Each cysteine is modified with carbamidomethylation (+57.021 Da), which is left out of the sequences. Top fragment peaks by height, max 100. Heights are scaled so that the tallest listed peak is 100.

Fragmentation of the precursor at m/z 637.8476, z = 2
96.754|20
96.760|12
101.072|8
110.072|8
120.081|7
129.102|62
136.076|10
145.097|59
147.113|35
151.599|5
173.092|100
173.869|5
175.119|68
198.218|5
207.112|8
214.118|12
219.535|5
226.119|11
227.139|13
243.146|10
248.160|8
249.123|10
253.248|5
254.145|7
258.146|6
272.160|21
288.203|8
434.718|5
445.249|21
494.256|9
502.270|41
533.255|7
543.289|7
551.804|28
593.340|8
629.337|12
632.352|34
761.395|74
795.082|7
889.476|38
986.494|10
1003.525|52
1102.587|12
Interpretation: TAVNKECALIR
Certainty: firm, 99%
Mass error: -0.5 ppm
From protein: AP-1 complex subunit gamma (TRIADDRAFT_50819, B3S7H4)
Measured neutral mass: 1273.681 Da
Stretches of unproven order: T1-A2, C7-L9
Annotated peaks: 145.10 a_2; 173.09 b_2; 175.12 y_1; 214.12 int. VN; 243.15 int. NK; 258.15 int. KE; 272.16 b_3; 288.20 y_2; 445.25 y_7++; 502.27 y_8++; 543.29 y_9-NH3++; 551.80 y_9++; 629.34 precursor-NH3++; 632.35 y_5; 761.40 y_6; 1003.53 y_8

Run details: The sample was prepared from Trichoplax sp. H2. Sample conditions: material: whole animals. Cleavage enzyme: trypsin. Data were collected with HCD fragmentation on Q Exactive.